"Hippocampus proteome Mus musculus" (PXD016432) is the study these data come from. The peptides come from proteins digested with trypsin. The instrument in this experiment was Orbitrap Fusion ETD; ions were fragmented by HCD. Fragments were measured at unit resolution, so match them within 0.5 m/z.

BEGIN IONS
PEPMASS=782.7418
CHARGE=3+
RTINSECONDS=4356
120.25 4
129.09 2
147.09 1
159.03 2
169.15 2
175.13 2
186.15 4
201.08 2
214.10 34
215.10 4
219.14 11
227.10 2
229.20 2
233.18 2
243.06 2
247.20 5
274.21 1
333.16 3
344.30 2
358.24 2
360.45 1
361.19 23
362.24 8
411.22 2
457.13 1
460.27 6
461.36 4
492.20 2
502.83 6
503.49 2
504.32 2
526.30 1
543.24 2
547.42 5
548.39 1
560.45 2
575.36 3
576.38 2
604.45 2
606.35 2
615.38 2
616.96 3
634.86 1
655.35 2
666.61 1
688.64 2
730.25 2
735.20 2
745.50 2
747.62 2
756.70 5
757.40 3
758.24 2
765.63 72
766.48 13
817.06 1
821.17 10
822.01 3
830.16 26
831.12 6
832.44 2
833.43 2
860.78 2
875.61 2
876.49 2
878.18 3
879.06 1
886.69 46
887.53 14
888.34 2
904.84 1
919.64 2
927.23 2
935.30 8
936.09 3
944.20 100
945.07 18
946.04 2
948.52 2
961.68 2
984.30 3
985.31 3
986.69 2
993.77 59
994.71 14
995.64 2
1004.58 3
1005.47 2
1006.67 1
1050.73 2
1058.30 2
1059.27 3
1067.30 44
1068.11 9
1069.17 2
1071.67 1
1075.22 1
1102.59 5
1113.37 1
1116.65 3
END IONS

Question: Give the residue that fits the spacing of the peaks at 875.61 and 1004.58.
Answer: A gap of 128.97 fits glutamate (E), residue mass 129.04.

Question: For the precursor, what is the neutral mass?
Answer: Neutral mass: 2345.204 Da; formula: (m/z − 1.00728) × 3.

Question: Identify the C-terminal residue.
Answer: Residue: arginine (R).

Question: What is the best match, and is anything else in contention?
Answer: (+43.01)-AVFVDLEPTVIDEIRNGPYR (0.85)

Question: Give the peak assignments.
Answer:
- immonium F, 120.25
- y1, 175.13
- a2, 186.15
- b2, 214.10
- a3, 333.16
- b3, 361.19
- b4, 460.27
- y4, 492.20
- y8++, 502.83
- b5, 575.36
- y10++, 616.96
- y13++, 765.63
- y14-H2O++, 821.17
- y14++, 830.16
- y7, 875.61
- y15++, 886.69
- y16++, 944.20
- y17++, 993.77
- y8, 1004.58
- y8 iso1, 1005.47
- y18++, 1067.30
- y9-NH3, 1102.59
- y19++, 1116.65

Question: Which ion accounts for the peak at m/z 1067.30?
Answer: That's y18++ at m/z 1067.30, in other words the last 18 residues (FVDLEPTVIDEIRNGPYR), charge 2+.

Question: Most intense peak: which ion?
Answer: m/z 944.20 corresponds to y16++, i.e. the last 16 residues (DLEPTVIDEIRNGPYR), charge 2+.

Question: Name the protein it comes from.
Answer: Tubulin alpha-4A chain (Tuba4a, P68368), residues 65 to 84.